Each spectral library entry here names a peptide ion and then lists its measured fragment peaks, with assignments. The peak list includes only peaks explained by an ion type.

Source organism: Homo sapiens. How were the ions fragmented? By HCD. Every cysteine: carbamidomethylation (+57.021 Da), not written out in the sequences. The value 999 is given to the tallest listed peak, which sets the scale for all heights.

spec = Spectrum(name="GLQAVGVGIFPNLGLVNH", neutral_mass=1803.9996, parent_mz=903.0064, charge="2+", peak_list={863.477: (999, "y8+"), 299.173: (987, "b3+"), 370.210: (947, "b4+"), 1180.651: (942, "y11+"), 1336.736: (674, "y13+"), 1010.543: (607, "y9+"), 171.113: (302, "b2+"), 526.300: (297, "b6+"), 110.072: (280, "imm H"), 143.119: (269, "a2+"), 539.295: (256, "y5+"), 594.364: (221, "internal PNLGLV"), 270.122: (202, "y2+"), 120.081: (185, "imm F"), 625.373: (178, "b7+"), 846.442: (177, "y8-NH3+"), 1163.627: (172, "y11-NH3+"), 369.187: (169, "y3+"), 1279.724: (167, "y12+"), 607.357: (166, "b7-H2O+"), 325.189: (166, "internal PNL"), 1123.635: (160, "y10+"), 200.103: (157, "internal QA"), 652.379: (153, "y6+"), 1319.723: (137, "y13-NH3+"), 156.077: (136, "y1+"), 1435.815: (132, "y14+"), 327.203: (129, "internal LVN"), 242.151: (120, "internal LQ"), 398.241: (119, "internal NLGL"), 482.275: (112, "y4+"), 212.103: (110, "internal PN"), 228.135: (110, "internal NL"), 356.192: (108, "internal QAVG"), 682.389: (107, "b8+"), 342.212: (107, "a4+"), 597.371: (96, "a7+"), 382.211: (92, "internal PNLG"), 1506.847: (92, "y15+"), 993.524: (84, "y9-NH3+"), 766.416: (74, "y7+"), 252.112: (64, "y2-H2O+"), 508.289: (52, "b6-H2O+"), 777.473: (49, "b9-H2O+"), 498.305: (49, "a6+"), 271.176: (48, "a3+"), 384.225: (48, "internal GLVN"), 282.147: (48, "b3-NH3+"), 253.093: (46, "y2-NH3+")})
Posterior probability: 0.99

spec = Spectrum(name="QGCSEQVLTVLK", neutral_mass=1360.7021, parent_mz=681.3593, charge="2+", peak_list={329.091: (999, "b3-NH3+"), 460.312: (594, "y4+"), 573.397: (576, "y5+"), 260.197: (499, "y2+"), 800.524: (480, "y7+"), 147.113: (443, "y1+"), 672.465: (409, "y6+"), 772.293: (351, "b7-NH3+"), 133.043: (286, "imm C(cam)"), 1016.597: (255, "y9+"), 545.167: (198, "b5-NH3+"), 199.071: (195, "internal SE-H2O"), 673.220: (187, "b6-NH3+"), 129.102: (187, "y1-H2O+"), 217.082: (187, "internal SE"), 130.087: (183, "y1-NH3+"), 929.560: (183, "y8+"), 359.265: (166, "y3+"), 783.496: (166, "y7-NH3+"), 186.088: (153, "b2+"), 169.060: (103, "b2-NH3+"), 416.122: (96, "b4-NH3+"), 345.140: (96, "internal SEQ"), 201.123: (66, "internal TV"), 314.207: (66, "internal VLT"), 999.568: (64, "y9-NH3+"), 296.197: (63, "internal VLT-H2O"), 101.071: (60, "a1+"), 998.590: (59, "y9-H2O+"), 173.128: (54, "internal TV-CO"), 220.075: (50, "internal CS-CO"), 562.187: (49, "b5+"), 242.186: (48, "y2-H2O+"), 102.055: (33, "imm E"), 782.517: (32, "y7-H2O+"), 911.556: (31, "y8-H2O+"), 213.159: (26, "internal VL"), 189.087: (25, "internal SE-CO"), 427.293: (25, "internal LTVL"), 357.176: (23, "internal EQV"), 327.130: (22, "internal SEQ-H2O"), 248.071: (21, "internal CS"), 444.209: (19, "internal SEQV")})
Posterior probability: 0.99

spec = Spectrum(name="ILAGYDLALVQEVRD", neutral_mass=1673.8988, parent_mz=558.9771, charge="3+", peak_list={646.318: (999, "y5+"), 745.387: (675, "y6+"), 858.471: (361, "y7+"), 518.258: (354, "y4+"), 389.216: (332, "y3+"), 199.182: (285, "a2+"), 629.294: (224, "y5-NH3+"), 633.328: (208, "b6+"), 929.508: (205, "y8+"), 817.451: (176, "b8+"), 227.177: (168, "b2+"), 407.158: (165, "internal AGYD"), 290.147: (153, "y2+"), 136.076: (149, "imm Y"), 314.658: (115, "y5-H2O++"), 628.309: (95, "y5-H2O+"), 185.166: (84, "internal LV-CO"), 357.178: (75, "internal VQE"), 185.130: (74, "internal LA"), 273.121: (71, "y2-NH3+"), 336.120: (70, "internal GYD"), 298.213: (59, "b3+"), 513.280: (58, "internal QEVR"), 279.100: (57, "internal YD"), 300.158: (54, "internal DLA"), 228.136: (46, "internal VQ"), 605.330: (44, "a6+"), 1042.595: (42, "y9+"), 789.454: (42, "a8+"), 799.434: (42, "b8-H2O+"), 258.109: (41, "internal QE"), 1157.629: (41, "y10+"), 157.134: (40, "internal LA-CO"), 229.119: (40, "internal DL"), 413.240: (38, "internal DLAL"), 615.317: (37, "b6-H2O+"), 373.195: (37, "y6++"), 193.098: (36, "internal GY-CO"), 201.124: (36, "internal DL-CO"), 256.178: (34, "internal VR"), 470.261: (33, "internal LVQE"), 500.249: (33, "y4-H2O+"), 841.442: (30, "y7-NH3+"), 221.093: (27, "internal GY"), 372.189: (27, "y3-NH3+"), 292.129: (27, "internal AGY"), 449.204: (26, "internal GYDL"), 240.098: (16, "internal QE-H2O"), 213.161: (15, "internal LV"), 405.216: (14, "internal LAGY"), 323.661: (14, "y5++"), 230.115: (12, "internal QE-CO"), 112.088: (12, "imm R-NH3")})
Posterior probability: 0.99

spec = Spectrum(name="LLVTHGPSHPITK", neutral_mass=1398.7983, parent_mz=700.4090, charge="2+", peak_list={836.465: (999, "y8+"), 458.299: (944, "y4+"), 227.176: (669, "b2+"), 537.795: (542, "y10++"), 973.521: (443, "y9+"), 942.520: (431, "b9+"), 487.265: (353, "y9++"), 779.447: (344, "y7+"), 248.161: (329, "y2+"), 587.824: (329, "y11++ iso1"), 587.324: (312, "y11++"), 129.103: (287, "y1-H2O+"), 199.180: (177, "a2+"), 1074.562: (170, "y10+"), 691.898: (156, "p-NH3++"), 924.492: (135, "b9-H2O+"), 621.371: (135, "b6+"), 110.072: (129, "imm H"), 691.405: (118, "p-H2O++"), 618.349: (116, "b12-H2O++"), 914.521: (115, "a9+"), 230.150: (115, "y2-H2O+"), 577.344: (102, "y5-H2O+"), 326.246: (98, "b3+"), 1152.639: (95, "b11+"), 239.114: (87, "internal TH"), 147.113: (78, "y1+"), 201.125: (56, "internal VT")})
Posterior probability: 0.99

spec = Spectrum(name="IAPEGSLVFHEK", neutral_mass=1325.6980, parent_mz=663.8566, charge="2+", peak_list={571.796: (999, "y10++"), 916.488: (421, "y8+"), 227.103: (270, "internal PE"), 1045.531: (215, "y9+"), 147.113: (212, "y1+"), 199.108: (208, "internal PE-CO"), 1142.583: (200, "y10+"), 157.134: (174, "a2+"), 560.283: (157, "y4+"), 129.102: (125, "y1-H2O+"), 185.129: (121, "b2+"), 120.081: (116, "imm F"), 413.214: (104, "y3+"), 607.315: (92, "y11++"), 659.353: (91, "y5+"), 110.072: (89, "imm H"), 130.087: (85, "y1-NH3+"), 258.145: (76, "y2-H2O+"), 562.789: (75, "y10-H2O++"), 276.155: (70, "y2+"), 284.124: (65, "internal PEG"), 583.308: (50, "internal PEGSLV"), 772.438: (48, "y6+"), 859.468: (46, "y7+"), 102.055: (45, "imm E"), 298.140: (34, "internal APE"), 169.097: (33, "internal AP"), 141.102: (32, "internal AP-CO"), 641.340: (29, "y5-H2O+"), 517.282: (24, "b10-H2O++"), 514.262: (23, "y9-H2O++"), 285.134: (19, "internal FH"), 267.110: (18, "internal HE"), 523.267: (18, "y9++")})
Posterior probability: 0.99